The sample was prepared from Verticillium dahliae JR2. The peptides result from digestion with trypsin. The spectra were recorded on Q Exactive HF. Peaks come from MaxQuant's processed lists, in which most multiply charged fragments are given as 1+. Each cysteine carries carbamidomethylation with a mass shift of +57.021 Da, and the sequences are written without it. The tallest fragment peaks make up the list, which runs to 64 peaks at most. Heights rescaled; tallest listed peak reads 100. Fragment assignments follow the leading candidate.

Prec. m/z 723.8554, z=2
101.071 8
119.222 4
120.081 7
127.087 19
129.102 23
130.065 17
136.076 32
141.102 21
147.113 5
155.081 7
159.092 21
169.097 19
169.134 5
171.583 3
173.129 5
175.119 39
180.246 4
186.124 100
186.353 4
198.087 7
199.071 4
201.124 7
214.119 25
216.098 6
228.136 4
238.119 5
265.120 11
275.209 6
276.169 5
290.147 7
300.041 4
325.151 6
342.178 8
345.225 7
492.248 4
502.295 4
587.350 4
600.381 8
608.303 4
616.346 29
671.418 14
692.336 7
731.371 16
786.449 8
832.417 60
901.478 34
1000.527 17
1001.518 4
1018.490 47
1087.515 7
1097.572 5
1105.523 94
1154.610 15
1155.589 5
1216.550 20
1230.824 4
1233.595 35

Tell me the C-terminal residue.
Arginine, written R.

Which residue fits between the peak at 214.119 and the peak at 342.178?
Observed 128.059, residue mass 128.059, matched to glutamine (Q).

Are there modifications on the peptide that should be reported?
None to report.

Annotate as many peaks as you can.
- 175.12: y1 +R
- 290.15: y2 +D
- 502.30: y4 +LV
- 616.35: y5 +N
- 731.37: y6 +D
- 832.42: y7 +T
- 1018.49: y8 +W
- 1105.52: y9 +S
- 1233.60: y10 +Q
- 214.12: b2 +NV
- 342.18: b3 +Q
- 1087.52: y9-H2O
- 325.15: b3-NH3
- 186.12: a2
- 198.09: int(QS-H2O)
- 216.10: int(QS)
- 228.14: int(VQ)
- 101.07: immonium Q
- 159.09: immonium W

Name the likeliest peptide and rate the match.
NVQSWTDNLVDR
Chance of being right: 99%
Lower-ranked matches: none

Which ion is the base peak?
The ion at m/z 186.124 is a2, corresponding to the first 2 residues (NV), charge 1+, minus CO.

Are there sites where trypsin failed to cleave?
No, none.

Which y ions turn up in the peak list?
y1, y2, y4, y5, y6, y7, y8, y9 and y10.